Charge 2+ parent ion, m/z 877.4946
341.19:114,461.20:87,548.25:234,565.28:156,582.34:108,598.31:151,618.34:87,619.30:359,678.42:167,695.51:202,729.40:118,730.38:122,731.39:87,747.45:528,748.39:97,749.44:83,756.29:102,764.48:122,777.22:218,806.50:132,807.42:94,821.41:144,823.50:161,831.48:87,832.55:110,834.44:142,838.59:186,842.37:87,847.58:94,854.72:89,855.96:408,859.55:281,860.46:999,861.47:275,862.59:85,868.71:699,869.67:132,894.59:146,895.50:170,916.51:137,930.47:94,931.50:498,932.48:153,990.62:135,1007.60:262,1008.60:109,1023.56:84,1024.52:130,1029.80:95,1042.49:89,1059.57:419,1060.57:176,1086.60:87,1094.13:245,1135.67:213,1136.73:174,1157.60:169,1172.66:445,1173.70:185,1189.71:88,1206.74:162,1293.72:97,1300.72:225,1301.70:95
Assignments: 461.20 [y4+], 548.25 [y5+ +S], 619.30 [y6+ +A], 747.45 [y7+ +Q], 860.46 [y8+ +L], 931.50 [y9+ +A], 1059.57 [y10+ +Q], 1172.66 [y11+ +L], 1300.72 [y12+ +Q], 764.48 [y14++ +NL], 341.19 [b3+ +ILN], 582.34 [b5+ +LQ], 695.51 [b6+ +L], 823.50 [b7+ +Q], 894.59 [b8+ +A], 1007.60 [b9+ +L], 1135.67 [b10+ +Q], 1206.74 [b11+ +A], 1293.72 [b12+ +S], 729.40 [y7-H2O+], 730.38 [y7-NH3+], 1042.49 [y10-NH3+], 565.28 [b5-NH3+], 678.42 [b6-NH3+], 806.50 [b7-NH3+], 990.62 [b9-NH3+], 1189.71 [b11-NH3+], 868.71 [precursor-H2O++], 748.39 [y7+ M+1], 861.47 [y8+ M+1], 932.48 [y9+ M+1], 1008.60 [b9+ M+1], 1060.57 [y10+ M+1], 1136.73 [b10+ M+1], 1173.70 [y11+ M+1], 1301.70 [y12+ M+1]
Putative peptide: ILNLQLQALQASN[Deamidated]QAK
Assignment confidence: uncertain, 50%
Could also be: ILNLQLQALQASNQ[Deamidated]AK - uncertain, 45%
Precursor neutral mass: 1752.975 Da

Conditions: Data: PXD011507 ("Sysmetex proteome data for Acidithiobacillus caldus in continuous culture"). In terms of species, the sample is from Acidithiobacillus caldus. Conditions of this sample: strain: DSM 8584; genome: GCF_000175575.2; setting: axenic continuous culture, 38 °C; medium: Mackintosh basal salt medium with 5 mM potassium tetrathionate, pH 2.0. Digest: trypsin. Fragment spectra were generated by CID and measured on LTQ Orbitrap Elite. Fragment tolerance: 0.5 m/z.